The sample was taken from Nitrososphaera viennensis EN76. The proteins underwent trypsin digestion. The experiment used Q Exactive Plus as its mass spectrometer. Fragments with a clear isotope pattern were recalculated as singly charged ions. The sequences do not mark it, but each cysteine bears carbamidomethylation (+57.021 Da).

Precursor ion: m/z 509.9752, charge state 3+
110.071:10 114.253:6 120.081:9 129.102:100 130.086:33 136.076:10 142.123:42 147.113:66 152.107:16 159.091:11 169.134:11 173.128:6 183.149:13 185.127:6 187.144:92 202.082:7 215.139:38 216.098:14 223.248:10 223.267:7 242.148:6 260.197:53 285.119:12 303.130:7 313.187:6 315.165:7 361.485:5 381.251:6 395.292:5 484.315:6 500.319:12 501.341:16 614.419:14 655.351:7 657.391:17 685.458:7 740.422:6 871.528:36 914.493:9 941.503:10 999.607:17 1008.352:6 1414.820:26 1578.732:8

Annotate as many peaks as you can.
147.113 = y1 | 260.197 = y2 | 187.144 = y3^2+ | 501.341 = y4 | 614.419 = y5 | 685.458 = y6 | 871.528 = y8 | 999.607 = y9 | 500.319 = y9^2+ | 1414.820 = y13 | 215.139 = b2 | 657.391 = b6 | 914.493 = b9 | 129.102 = y1-H2O | 130.086 = y1-NH3 | 484.315 = y4-NH3 | 185.127 = int AI | 202.082 = int NS | 216.098 = int TN | 242.148 = int IQ | 285.119 = int TNS-H2O | 303.130 = int TNS | 313.187 = int AIQ | 315.165 = int NSL

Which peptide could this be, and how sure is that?
LTNSLKDAAIQILK, 0.99

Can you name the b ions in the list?
b2, b6 and b9.

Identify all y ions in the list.
y1, y2, y3, y4, y5, y6, y8, y9 and y13.

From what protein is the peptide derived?
DNA-directed RNA polymerase subunit Rpo7 (rpoE', A0A060HG43), residues 24 to 37.